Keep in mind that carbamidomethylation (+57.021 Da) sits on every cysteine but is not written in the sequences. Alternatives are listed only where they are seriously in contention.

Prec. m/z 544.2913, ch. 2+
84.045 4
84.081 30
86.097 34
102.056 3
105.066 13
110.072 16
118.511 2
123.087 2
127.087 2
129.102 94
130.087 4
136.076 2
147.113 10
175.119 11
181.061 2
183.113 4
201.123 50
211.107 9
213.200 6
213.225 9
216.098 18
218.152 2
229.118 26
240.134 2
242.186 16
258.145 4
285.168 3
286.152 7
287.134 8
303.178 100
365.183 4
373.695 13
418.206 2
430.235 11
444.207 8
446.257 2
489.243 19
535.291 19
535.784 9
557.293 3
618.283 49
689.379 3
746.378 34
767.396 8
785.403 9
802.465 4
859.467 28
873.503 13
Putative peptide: EVLKEADQR
Confidence in the match: secure, 99%
Molecular formula: C45H78N14O17
Theoretical neutral mass: 1086.5669 Da
Share of listed intensity explained: 70%
Bonds covered: 7 of 8
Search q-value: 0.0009
Source protein: Alanine--tRNA ligase (DPMN_169393, A0A9D4DV47)
Position in protein: 454-462
Taxon: Dreissena polymorpha
Measured neutral mass: 1086.568 Da
Order not fixed by the main ion series: E1-V2
Fragment annotation: 303.178 is y(2); 201.123 is a(2); 618.283 is y(5); 746.378 is y(6); 86.097 is imm(L/I); 84.081 is imm(K-NH3); 859.467 is y(7); 229.118 is b(2); 489.243 is y(4); 535.291 is p-H2O^2; 242.186 is LK internal; 373.695 is y(6)^2; 175.119 is y(1); 430.235 is y(7)^2; 785.403 is b(7); 535.784 is p-NH3^2; 211.107 is b(2)-H2O; 444.207 is KEAD internal; 767.396 is b(7)-H2O; 286.152 is y(2)-NH3; 84.045 is imm(E-H2O); 365.183 is y(6)-NH3^2; 258.145 is KE internal; 285.168 is y(2)-H2O; 102.056 is a(1); 418.206 is y(3); 240.134 is KE-H2O internal

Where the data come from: Species: Dreissena polymorpha. Digestion protease: trypsin. The instrument used was Q Exactive.